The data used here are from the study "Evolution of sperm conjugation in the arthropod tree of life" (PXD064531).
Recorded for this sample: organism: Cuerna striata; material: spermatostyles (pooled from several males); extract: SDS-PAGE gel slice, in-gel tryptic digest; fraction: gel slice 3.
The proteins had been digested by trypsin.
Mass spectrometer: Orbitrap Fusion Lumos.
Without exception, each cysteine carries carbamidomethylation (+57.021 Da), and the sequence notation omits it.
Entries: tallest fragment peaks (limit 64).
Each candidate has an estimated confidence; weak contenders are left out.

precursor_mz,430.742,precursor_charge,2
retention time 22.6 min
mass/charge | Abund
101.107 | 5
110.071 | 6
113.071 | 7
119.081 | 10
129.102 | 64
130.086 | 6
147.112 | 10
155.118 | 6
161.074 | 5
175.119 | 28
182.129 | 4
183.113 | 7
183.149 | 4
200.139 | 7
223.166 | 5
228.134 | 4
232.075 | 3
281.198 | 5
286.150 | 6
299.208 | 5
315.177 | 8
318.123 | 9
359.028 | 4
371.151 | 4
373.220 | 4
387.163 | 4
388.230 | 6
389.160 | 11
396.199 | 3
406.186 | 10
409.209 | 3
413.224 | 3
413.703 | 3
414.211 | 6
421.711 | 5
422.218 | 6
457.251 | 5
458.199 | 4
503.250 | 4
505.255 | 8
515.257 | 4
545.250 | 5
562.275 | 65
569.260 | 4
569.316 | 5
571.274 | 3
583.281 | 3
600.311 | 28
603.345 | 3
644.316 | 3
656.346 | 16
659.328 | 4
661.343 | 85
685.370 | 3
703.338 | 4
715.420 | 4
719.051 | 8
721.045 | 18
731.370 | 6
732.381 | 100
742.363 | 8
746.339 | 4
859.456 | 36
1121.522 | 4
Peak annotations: a1 101.107; y1 175.119; b2-H2O 182.129; b2-NH3 183.113; b2 200.139; int. AVG 228.134; int. AC 232.075; b3-H2O 281.198; b3 299.208; y2-NH3 318.123; y3-NH3 389.160; y3 406.186; y4 505.255; y5-NH3 545.250; y5 562.275; y6-NH3 644.316; y6 661.343; y7 732.381
Interpretation: KAVGVACR 99%
Formula: C35H65N13O10S
Calculated mass: 859.4698 Da
Matched intensity: 50%
Bonds covered: 6 of 7
Precursor neutral mass: 859.469 Da